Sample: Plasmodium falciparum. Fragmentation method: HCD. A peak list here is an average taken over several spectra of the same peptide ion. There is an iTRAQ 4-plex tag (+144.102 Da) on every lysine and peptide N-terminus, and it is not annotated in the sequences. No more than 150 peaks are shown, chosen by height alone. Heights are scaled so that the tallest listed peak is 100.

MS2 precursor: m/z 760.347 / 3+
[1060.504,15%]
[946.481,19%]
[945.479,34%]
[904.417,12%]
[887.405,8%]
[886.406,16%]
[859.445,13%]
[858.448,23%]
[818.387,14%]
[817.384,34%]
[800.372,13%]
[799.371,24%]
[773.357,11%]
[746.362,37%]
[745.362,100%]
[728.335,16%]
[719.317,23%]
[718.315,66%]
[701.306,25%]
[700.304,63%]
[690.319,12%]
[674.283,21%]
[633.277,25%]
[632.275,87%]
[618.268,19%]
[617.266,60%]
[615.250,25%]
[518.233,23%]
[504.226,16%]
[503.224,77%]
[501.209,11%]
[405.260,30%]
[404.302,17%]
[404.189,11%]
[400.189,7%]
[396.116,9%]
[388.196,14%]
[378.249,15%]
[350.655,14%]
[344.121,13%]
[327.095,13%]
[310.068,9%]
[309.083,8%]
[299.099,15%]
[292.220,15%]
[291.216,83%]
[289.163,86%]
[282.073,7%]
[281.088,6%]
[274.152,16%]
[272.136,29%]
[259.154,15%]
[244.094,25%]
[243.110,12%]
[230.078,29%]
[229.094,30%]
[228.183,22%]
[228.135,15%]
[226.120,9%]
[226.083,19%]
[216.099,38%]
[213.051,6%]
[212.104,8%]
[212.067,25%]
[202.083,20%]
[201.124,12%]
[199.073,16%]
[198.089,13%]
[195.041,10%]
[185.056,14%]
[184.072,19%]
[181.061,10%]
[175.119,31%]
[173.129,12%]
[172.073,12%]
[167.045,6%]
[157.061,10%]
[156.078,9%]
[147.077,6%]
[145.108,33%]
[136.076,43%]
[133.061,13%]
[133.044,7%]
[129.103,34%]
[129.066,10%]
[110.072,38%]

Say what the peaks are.
175.119 = y1+ +R | 289.163 = y2+ +N | 404.189 = y3+ +D | 518.233 = y4+ +N | 632.275 = y5+ +N | 745.362 = y6+ +I | 858.448 = y7+ +I | 945.479 = y8+ +S | 1060.504 = y9+ +D | 274.152 = b1+ +E | 388.196 = b2+ +N | 503.224 = b3+ +D | 617.266 = b4+ +N | 718.315 = b5+ +T | 817.384 = b6+ +V | 904.417 = b7+ +S | 272.136 = y2-NH3+ | 501.209 = y4-NH3+ | 615.250 = y5-NH3+ | 728.335 = y6-NH3+ | 700.304 = b5-H2O+ | 799.371 = b6-H2O+ | 886.406 = b7-H2O+ | 690.319 = a5+ | 173.129 = int(TV-CO) | 184.072 = int(SN-H2O) | 198.089 = int(NT-H2O) | 201.124 = int(TV) | 202.083 = int(SN) | 216.099 = int(NT) | 228.135 = int(IN) | 229.094 = int(NN) | 230.078 = int(ND) | 344.121 = int(NDN) | 145.108 = cleaved tag | 504.226 = b3+ M+1 | 618.268 = b4+ M+1 | 633.277 = y5+ M+1 | 701.306 = b5-H2O+ M+1 | 719.317 = b5+ M+1 | 746.362 = y6+ M+1 | 800.372 = b6-H2O+ M+1 | 818.387 = b6+ M+1 | 859.445 = y7+ M+1 | 887.405 = b7-H2O+ M+1 | 946.481 = y8+ M+1

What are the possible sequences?
ENDNTVSSNNDSIINNDNR (confidence 0.99)

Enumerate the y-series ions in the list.
y1, y2, y3, y4, y5, y6, y7, y8 and y9.